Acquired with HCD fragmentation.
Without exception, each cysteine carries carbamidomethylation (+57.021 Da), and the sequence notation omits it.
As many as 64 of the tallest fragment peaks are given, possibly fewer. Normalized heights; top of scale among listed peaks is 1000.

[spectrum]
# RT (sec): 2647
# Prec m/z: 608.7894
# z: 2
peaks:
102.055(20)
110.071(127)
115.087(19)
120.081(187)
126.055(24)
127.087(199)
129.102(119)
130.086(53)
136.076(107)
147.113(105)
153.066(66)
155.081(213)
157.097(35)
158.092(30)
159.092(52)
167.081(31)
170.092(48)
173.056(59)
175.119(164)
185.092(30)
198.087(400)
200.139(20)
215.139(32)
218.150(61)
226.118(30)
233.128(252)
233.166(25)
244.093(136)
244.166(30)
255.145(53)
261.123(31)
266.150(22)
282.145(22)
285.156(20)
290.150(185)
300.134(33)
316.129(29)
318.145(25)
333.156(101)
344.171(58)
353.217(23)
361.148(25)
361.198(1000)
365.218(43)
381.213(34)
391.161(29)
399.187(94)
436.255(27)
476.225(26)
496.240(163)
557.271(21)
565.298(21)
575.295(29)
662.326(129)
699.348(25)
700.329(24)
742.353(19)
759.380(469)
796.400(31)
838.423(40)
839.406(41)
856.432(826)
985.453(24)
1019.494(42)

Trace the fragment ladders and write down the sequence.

Precursor neutral mass is 1215.564 Da (m/z 608.7894, charge state 2+).

y ions read from the C-terminal end; the starting point is water plus a proton (19.018):
y1 175.119: +156.101 = R
y2 361.198: +186.079 = W
y3 476.225: +115.027 = D
y4 575.295: +99.070 = V
y5 662.326: +87.031 = S
y6 759.380: +97.054 = P
y7 856.432: +97.052 = P
y8 1019.494: +163.062 = Y
Between the last y ion and the whole peptide (MH+): 197.08 = residues not identified by this step

For the b series, read from the N-terminus and start from a proton (1.007):
b(n) 198.087: +197.080 = residues not identified by this step
b(n) 361.148: +163.061 = Y

These steps get as far as (197.080 Da)YPPSVDWR, leaving the gaps open.

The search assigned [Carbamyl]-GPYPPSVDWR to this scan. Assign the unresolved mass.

197.080: [Carbamyl]-GP, 197.080 by calculation
Whole peptide: calculated 1215.567 Da, measured 1215.564.

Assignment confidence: 0.99
Assignments: y2 (361.198), y7 (856.432), y6 (759.380), b2 (198.087), int. PY-CO (233.128), y1 (175.119), int. PPSVD (496.240), y5 (662.326), imm(Y) (136.076), a3 (333.156), int. PSVD (399.187), y2-NH3 (344.171), imm(W) (159.092), a2 (170.092), y8 (1019.494), y7-NH3 (839.406), y7-H2O (838.423), int. PS-CO (157.097), int. PPSV (381.213), int. PS-H2O (167.081), int. PY (261.123), y1-NH3 (158.092), int. PS (185.092), y4 (575.295), y3 (476.225), b3 (361.148), int. PPS (282.145), y6-NH3 (742.353)